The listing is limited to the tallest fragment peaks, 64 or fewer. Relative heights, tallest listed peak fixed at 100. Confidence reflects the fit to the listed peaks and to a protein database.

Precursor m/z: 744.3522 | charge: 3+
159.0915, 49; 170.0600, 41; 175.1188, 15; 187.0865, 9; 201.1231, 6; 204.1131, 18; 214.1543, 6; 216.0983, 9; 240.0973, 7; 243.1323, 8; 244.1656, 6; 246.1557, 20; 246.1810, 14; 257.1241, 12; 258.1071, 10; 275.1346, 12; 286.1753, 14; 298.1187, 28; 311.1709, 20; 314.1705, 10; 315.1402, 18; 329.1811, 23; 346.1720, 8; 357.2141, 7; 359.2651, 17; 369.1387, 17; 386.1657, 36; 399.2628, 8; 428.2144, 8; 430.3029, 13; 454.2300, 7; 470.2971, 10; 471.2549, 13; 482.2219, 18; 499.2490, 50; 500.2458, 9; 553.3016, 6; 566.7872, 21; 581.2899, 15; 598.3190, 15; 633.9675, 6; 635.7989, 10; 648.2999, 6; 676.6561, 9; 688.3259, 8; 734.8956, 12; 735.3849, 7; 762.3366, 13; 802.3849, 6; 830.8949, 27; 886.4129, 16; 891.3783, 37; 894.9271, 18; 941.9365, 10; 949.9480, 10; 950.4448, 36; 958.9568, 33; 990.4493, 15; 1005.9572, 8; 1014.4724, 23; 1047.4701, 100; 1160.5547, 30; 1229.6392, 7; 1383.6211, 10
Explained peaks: y_1 (175.1188); y_2 (246.1557); y_9++ (566.7872); y_11++ (688.3259); y_13++ (802.3849); y_14++ (830.8949); y_15++ (894.9271); y_16++ (958.9568); b_2 (315.1402); y_16-H2O++ (949.9480); y_16-NH3++ (950.4448); y_17-NH3++ (1014.4724); b_2-NH3 (298.1187); W immonium (159.0915)
Sequence: WQQQGDLQDTKENREEAR 0.90
PTMs: none; Molecular formula: C91H143N31O35; Explained intensity: 29%; Residues whose order the peaks leave open: W1-Q2, D6-L7, Q8-D9, T10-E16

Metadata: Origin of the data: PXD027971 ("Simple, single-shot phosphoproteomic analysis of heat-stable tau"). Species in the dataset: Macaca mulatta and Rattus norvegicus. The protein sample was treated with trypsin for digestion. Data acquired on Q Exactive.